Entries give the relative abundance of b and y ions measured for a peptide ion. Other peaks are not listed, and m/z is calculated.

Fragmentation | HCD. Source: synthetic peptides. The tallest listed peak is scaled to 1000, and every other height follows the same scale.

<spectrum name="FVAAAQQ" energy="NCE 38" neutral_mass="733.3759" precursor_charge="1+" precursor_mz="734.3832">
<mz_values>147.0764 247.1441 275.1350 318.1812 346.1721 389.2183 460.2554</mz_values>
<intensity_values>674 826 453 1000 198 395 140</intensity_values>
<ion>"y1" "b2" "y2" "b3" "y3" "b4" "b5"</ion>
</spectrum>

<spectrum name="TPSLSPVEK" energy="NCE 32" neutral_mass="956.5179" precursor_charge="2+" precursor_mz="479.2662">
<mz_values>147.1128 199.1077 276.1554 286.1397 375.2238 399.2238 428.7424 472.2766 486.2558 559.3086 583.3086 672.3926 682.3770 759.4247 811.4196 856.4775</mz_values>
<intensity_values>140 280 160 190 30 40 1000 370 40 560 10 270 40 820 10 110</intensity_values>
<ion>"y1" "b2" "y2" "b3" "y3" "b4" "y8^2" "y4" "b5" "y5" "b6" "y6" "b7" "y7" "b8" "y8"</ion>
</spectrum>

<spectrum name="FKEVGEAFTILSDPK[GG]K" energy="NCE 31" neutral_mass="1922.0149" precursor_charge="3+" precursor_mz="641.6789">
<mz_values>147.1128 243.6554 276.1707 381.1951 389.2507 401.2269 405.2133 454.7292 457.7689 486.3035 504.2816 505.2531 561.3031 561.7951 601.3304 618.3372 688.3624 690.3457 710.3776 761.3828 801.4465 824.4330 908.4512 914.5306 1009.4989 1015.5782 1122.5830 1162.6466</mz_values>
<intensity_values>40 30 80 20 60 70 50 20 10 1000 50 120 20 10 220 10 820 100 10 180 710 10 130 160 270 90 140 10</intensity_values>
<ion>"y1" "y3^2" "b2" "b7^2" "y2" "y6^2" "b3" "b8^2" "y7^2" "y3" "b4" "b9^2" "b5" "b10^2" "y4" "b11^2" "y5" "b6" "y12^2" "b7" "y6" "y14^2" "b8" "y7" "b9" "y8" "b10" "y9"</ion>
</spectrum>

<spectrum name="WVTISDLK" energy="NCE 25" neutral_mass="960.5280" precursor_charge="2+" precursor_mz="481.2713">
<mz_values>147.1128 260.1969 286.1550 375.2238 387.2027 462.2558 575.3399 676.3876 702.3457 775.4560</mz_values>
<intensity_values>40 190 220 10 40 60 90 1000 10 190</intensity_values>
<ion>"y1" "y2" "b2" "y3" "b3" "y4" "y5" "y6" "b6" "y7"</ion>
</spectrum>